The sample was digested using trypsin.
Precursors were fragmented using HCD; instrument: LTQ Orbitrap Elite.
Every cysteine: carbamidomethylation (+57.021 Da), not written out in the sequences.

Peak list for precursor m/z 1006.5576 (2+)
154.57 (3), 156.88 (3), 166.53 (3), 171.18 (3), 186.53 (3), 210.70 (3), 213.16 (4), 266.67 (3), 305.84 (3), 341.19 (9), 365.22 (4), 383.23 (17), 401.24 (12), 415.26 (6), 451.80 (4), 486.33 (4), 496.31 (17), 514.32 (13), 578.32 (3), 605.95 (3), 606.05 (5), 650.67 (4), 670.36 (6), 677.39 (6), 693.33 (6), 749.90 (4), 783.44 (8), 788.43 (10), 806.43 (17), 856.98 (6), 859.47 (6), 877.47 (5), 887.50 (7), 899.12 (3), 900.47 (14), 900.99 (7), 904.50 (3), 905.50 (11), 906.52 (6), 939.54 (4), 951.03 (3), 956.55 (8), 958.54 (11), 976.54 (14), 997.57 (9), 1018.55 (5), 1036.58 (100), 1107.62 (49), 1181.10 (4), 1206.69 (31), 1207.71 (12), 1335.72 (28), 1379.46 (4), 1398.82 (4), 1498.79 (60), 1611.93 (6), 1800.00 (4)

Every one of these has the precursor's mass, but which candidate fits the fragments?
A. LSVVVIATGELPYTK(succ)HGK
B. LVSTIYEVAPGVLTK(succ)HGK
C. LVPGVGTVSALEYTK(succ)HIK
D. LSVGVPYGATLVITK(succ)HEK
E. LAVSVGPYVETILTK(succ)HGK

B
Counting the matched b and y ions gives 3 for A, 19 for B, 2 for C, 1 for D and 4 for E.

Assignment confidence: almost certain
Fragment annotation:
- y3, 341.19
- y5, 670.36
- y6, 783.44
- y8, 939.54
- y9, 1036.58
- y10, 1107.62
- y11, 1206.69
- y12, 1335.72
- y13, 1498.79
- y13^2+, 749.90
- y15^2+, 856.98
- y16^2+, 900.47
- b2, 213.16
- b4, 401.24
- b5, 514.32
- b6, 677.39
- b7, 806.43
- b8, 905.50
- b9, 976.54
- y9-H2O, 1018.55
- b4-H2O, 383.23
- b5-H2O, 496.31
- b7-H2O, 788.43
- b8-H2O, 887.50
- b9-H2O, 958.54
- a5, 486.33
- p-H2O^2+, 997.57